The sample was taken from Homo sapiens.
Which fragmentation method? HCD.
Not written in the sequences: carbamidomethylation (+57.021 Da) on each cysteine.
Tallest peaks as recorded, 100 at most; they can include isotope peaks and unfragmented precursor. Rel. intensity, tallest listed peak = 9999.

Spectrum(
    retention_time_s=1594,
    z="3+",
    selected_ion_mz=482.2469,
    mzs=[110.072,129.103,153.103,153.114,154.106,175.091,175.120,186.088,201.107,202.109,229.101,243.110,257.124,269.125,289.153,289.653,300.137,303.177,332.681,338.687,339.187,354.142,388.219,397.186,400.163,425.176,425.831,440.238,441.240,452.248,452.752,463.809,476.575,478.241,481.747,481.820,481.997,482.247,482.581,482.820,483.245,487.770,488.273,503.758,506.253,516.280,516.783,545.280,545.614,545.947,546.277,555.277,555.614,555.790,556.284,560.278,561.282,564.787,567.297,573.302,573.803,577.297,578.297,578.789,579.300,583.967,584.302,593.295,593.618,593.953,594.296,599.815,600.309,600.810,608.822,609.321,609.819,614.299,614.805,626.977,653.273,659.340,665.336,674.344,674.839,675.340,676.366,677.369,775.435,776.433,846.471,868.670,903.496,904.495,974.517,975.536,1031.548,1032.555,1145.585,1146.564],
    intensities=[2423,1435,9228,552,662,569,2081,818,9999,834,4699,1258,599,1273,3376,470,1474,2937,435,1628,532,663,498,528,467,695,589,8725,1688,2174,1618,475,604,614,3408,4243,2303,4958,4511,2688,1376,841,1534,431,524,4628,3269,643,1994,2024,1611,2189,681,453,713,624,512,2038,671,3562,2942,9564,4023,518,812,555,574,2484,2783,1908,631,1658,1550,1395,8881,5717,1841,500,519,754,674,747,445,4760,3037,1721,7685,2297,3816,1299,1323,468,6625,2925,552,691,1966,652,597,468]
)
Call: PMANGAGAVVHHQR (prob. 99%)
Mods: none | Chemical formula: C60H97N23O17S | Calculated mass: 1443.7153 Da | Precursor error: +2.4 ppm | Share of listed intensity explained: 68% | Bonds covered: 13 of 13 | From protein: Epsin-3 (EPN3, Q9H201) | Measured neutral mass: 1443.719 Da | Order not fixed by the main ion series: none
Peak assignments: 175.120 y1+ +R; 303.177 y2+ +Q; 440.238 y3+ +H; 577.297 y4+ +H; 289.153 y4++; 676.366 y5+ +V; 338.687 y5++; 775.435 y6+ +V; 388.219 y6++; 846.471 y7+ +A; 903.496 y8+ +G; 452.248 y8++; 487.770 y9++ +A; 1031.548 y10+ +G; 516.280 y10++; 573.302 y11++ +N; 608.822 y12++ +A; 674.344 y13++ +M; 229.101 b2+ +PM; 300.137 b3+ +A; 659.340 y5-NH3+; 564.787 y11-NH3++; 600.309 y12-NH3++; 653.273 b8-NH3+; 201.107 a2+; 476.575 precursor-NH3+++; 482.247 precursor+++; 186.088 int. AN; 243.110 int. ANG; 257.124 int. GAGA; 110.072 imm(H); 202.109 a2+ iso1; 289.653 y4++ iso1; 339.187 y5++ iso1; 441.240 y3+ iso1; 452.752 y8++ iso1; 482.581 precursor+++ iso1; 516.783 y10++ iso1; 573.803 y11++ iso1; 578.297 y4+ iso1; 579.300 y4+ iso2; 600.810 y12-NH3++ iso1; 609.321 y12++ iso1; 609.819 y12++ iso2; 677.369 y5+ iso1; 776.433 y6+ iso1; 904.495 y8+ iso1; 1032.555 y10+ iso1